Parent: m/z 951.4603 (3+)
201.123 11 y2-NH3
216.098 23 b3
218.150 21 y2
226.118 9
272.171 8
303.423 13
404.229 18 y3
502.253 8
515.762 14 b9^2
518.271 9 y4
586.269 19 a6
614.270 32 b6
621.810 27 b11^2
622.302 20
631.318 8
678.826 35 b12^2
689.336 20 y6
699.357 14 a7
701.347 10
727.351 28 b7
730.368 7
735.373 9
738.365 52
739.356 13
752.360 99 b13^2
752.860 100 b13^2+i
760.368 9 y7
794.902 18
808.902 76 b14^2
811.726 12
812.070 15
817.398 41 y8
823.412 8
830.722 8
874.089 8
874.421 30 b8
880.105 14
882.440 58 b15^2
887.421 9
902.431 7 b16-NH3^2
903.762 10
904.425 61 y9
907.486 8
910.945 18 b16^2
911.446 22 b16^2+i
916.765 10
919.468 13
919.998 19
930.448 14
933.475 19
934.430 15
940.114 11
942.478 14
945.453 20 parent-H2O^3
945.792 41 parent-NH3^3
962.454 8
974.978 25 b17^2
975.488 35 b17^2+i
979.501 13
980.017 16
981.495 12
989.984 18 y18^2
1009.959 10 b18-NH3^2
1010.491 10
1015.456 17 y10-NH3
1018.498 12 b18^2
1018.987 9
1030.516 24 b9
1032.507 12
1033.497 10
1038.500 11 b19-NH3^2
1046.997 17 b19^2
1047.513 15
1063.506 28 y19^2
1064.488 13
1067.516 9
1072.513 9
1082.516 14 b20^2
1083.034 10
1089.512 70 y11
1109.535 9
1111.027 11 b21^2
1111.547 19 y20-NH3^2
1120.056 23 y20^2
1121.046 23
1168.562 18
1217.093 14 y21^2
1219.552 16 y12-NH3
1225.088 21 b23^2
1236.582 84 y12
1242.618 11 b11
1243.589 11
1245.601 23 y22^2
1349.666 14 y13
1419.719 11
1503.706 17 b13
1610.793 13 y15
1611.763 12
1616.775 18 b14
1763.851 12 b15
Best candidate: SGAFGH(cam)LFRPDNFIFGQSGAGNNWAK (probable, 90%)
Chemical formula: C130H182N38O36
Calculated monoisotopic mass: 2851.3579 Da
Error: +0.4 ppm
Share of listed intensity explained: 70%
Bonds covered: 21 of 25
Protein match: Tubulin beta-3 chain (TUBB3, Q13509)
Location: 78-103
Order not fixed by the main ion series: S1-A3, P10-D11, A25-K26

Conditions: Derived from Homo sapiens. Proteolysis: trypsin. Acquisition details: instrument Q Exactive HF, fragmentation HCD.